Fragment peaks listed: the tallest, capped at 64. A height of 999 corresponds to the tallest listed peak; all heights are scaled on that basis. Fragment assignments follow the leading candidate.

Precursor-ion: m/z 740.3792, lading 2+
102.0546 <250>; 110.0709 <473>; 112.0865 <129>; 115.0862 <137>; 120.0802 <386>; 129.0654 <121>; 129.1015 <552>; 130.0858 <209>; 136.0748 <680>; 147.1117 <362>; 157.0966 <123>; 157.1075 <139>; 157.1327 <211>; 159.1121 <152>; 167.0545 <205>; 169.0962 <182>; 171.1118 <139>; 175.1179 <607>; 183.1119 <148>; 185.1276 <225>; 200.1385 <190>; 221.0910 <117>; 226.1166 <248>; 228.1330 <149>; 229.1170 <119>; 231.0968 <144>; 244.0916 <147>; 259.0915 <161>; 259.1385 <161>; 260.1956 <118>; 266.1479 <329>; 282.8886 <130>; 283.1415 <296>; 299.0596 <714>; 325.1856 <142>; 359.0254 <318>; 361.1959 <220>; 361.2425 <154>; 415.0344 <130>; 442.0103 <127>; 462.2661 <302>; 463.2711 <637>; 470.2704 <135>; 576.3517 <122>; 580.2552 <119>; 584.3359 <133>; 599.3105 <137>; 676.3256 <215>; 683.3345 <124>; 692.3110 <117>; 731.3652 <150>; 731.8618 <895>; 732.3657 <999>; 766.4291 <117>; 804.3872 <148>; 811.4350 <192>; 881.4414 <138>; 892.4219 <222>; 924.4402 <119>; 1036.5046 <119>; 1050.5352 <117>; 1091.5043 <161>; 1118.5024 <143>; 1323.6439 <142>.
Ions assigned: 102.0546 is Imm-E, 112.0865 is Imm-R-NH3, 136.0748 is Imm-Y, 157.1075 is y1-H2O, 175.1179 is y1, 259.1385 is y2-NH3, 470.2704 is b4, 599.3105 is b5, 731.3652 is prec-H2O 2+, 731.8618 is prec-NH3 2+, 732.3657 is prec-NH3 2+ isotope, 881.4414 is y7, 1091.5043 is b9, 1323.6439 is y11
Best match: RALEESYQNLTR (very likely, 90%)
Matched intensity: 31%
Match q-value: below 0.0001
Neutral mass: 1478.744 Da
Order taken from the database: A2-E4, S6-N9, L10-T11

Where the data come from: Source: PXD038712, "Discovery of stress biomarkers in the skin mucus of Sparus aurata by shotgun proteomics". The sample analysed here came from Sparus aurata. Recorded for this sample: material: skin mucus; treatment: hypoxia. Protease for the digest: trypsin. Spectrometer: Q Exactive.